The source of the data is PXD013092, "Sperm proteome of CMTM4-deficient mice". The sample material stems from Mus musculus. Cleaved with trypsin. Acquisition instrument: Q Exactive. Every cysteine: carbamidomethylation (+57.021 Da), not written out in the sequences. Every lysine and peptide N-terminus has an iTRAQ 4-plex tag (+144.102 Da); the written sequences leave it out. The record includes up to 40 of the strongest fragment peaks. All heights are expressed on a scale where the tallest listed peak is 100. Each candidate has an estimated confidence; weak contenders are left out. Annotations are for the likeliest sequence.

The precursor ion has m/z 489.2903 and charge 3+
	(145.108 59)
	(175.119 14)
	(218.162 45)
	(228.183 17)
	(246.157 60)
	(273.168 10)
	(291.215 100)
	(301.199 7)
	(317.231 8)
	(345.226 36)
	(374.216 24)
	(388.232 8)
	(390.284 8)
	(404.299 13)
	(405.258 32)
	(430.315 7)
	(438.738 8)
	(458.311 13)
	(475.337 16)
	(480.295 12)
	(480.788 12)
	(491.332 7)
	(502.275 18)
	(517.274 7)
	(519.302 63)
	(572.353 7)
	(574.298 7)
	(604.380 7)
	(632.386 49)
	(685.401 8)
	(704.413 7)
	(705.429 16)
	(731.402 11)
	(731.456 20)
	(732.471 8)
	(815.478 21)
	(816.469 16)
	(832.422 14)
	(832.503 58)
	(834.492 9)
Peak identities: 291.215 y1+ +K, 390.284 y2+ +V, 491.332 y3+ +T, 374.216 b4++, 438.738 b5++ +E, 145.108 whole tag
Likeliest peptide: SKQDEVTVK
How sure: high
Modifications: only the fixed ones; Mass error: -1.5 ppm; Matched intensity: 24%; Bonds covered: 5 of 8; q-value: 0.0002; From protein: Monocarboxylate transporter 2 (Slc16a7, O70451); Residues: 459-467; Protein's organism: Mus musculus; Neutral mass: 1464.849 Da; Order not fixed by the main ion series: S1-D4